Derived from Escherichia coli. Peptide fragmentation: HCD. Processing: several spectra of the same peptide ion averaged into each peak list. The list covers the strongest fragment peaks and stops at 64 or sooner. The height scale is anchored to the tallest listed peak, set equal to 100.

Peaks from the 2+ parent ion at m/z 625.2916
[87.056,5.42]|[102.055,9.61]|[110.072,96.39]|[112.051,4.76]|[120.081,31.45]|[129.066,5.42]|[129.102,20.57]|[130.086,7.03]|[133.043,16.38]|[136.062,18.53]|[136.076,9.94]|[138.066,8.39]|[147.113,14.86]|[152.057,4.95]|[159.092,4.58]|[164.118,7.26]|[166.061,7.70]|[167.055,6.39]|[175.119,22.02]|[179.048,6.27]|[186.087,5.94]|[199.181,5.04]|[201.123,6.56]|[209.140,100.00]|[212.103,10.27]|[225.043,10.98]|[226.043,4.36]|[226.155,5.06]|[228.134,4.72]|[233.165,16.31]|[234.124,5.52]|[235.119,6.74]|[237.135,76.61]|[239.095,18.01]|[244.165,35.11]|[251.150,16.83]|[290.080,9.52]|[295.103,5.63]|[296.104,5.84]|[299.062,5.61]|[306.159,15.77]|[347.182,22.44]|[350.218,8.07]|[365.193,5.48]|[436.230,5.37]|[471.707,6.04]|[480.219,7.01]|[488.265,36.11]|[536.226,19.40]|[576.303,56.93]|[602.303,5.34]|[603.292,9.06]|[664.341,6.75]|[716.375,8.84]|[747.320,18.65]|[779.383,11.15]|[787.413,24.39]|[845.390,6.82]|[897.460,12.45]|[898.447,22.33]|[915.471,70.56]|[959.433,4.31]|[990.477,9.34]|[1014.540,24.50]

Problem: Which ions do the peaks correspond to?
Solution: 175.119: y1, 306.159: y2, 237.135: b2, 365.193: b3, 436.230: b4, 664.341: b6, 488.265: y4-H3PO4, 603.292: y5-H3PO4, 716.375: y6-H3PO4, 787.413: y7-H3PO4, 915.471: y8-H3PO4, 1014.540: y9-H3PO4, 347.182: b3-H2O, 209.140: a2, 576.303: precursor-H3PO4++, 228.134: internal VQ, 110.072: H immonium

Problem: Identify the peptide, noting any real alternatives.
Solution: HVQALDLS(ph)MR (confidence 99%)

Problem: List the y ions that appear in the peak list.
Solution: y1 and y2.

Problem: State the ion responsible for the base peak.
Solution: Assignment for m/z 209.140: a2, i.e. the first 2 residues (HV), charge 1+, minus CO.

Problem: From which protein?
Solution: Nicotinate-nucleotide pyrophosphorylase [carboxylating] (nadC, P30011), residues 286 to 295.

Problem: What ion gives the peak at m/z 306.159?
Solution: What appears at m/z 306.159 is y2, namely the last 2 residues (MR), charge 1+.